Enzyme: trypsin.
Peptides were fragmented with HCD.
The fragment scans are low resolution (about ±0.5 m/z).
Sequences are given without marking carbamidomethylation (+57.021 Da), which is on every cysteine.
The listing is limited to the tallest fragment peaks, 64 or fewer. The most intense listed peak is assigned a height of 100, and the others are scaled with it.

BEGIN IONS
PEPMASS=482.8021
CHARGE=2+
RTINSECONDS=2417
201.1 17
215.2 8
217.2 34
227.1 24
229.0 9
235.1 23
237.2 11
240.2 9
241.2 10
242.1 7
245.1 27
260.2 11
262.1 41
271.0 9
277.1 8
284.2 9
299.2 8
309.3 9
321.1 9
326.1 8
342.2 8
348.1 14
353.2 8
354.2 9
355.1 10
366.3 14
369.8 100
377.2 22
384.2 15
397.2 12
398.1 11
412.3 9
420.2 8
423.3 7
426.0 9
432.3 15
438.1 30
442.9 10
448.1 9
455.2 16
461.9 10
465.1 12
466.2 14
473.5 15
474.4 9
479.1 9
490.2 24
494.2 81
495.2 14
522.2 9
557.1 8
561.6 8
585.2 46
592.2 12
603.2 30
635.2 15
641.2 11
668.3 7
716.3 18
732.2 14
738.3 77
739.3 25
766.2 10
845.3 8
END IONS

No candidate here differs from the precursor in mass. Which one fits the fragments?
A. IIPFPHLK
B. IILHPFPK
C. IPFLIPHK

IIPFPHLK, option A. Matched fragment ions of the b and y series: 10 for A, 5 for B and 3 for C.

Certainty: 0.99
Matched peaks: 260.2 -> y2 | 397.2 -> y3 | 494.2 -> y4 | 641.2 -> y5 | 738.3 -> y6 | 369.8 -> y6²⁺ | 227.1 -> b2 | 495.2 -> y4 isotope | 739.3 -> y6 isotope